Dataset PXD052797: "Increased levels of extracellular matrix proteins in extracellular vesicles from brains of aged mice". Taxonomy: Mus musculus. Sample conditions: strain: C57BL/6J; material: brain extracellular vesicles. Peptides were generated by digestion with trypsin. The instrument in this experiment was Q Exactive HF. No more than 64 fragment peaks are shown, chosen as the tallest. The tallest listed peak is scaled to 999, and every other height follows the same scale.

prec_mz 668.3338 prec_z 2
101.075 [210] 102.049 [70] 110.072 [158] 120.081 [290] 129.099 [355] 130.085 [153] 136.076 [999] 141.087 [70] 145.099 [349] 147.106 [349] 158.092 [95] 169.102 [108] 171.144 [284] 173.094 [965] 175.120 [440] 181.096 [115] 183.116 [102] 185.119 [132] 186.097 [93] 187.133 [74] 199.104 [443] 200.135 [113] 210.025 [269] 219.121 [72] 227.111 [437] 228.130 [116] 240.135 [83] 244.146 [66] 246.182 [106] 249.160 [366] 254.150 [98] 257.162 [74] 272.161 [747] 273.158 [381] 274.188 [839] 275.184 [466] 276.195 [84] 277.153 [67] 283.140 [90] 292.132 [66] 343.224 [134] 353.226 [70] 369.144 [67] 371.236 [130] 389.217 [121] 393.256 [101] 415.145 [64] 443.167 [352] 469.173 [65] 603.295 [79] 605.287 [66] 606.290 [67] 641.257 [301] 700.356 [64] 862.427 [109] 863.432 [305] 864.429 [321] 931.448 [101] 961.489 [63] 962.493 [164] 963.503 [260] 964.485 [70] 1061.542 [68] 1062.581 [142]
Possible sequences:
#1 IYQGSSGSYFVK | 0.90
Mods: none
Elemental formula: C62H90N14O19
Cleavages seen: 5 of 11
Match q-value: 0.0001
Source protein: Phosphatidylinositol 4-kinase type 2-alpha (Pi4k2a, Q2TBE6)
Observed mass: 1334.653 Da
Stretches of unproven order: I1-Y2, G4-S6, G7-Y9, V11-K12
Fragment assignments:
immonium F	120.081
y1-NH3	130.085
immonium Y	136.076
y2	246.182
a2	249.160
b2	277.153
y3	393.256
y6	700.356
y9	931.448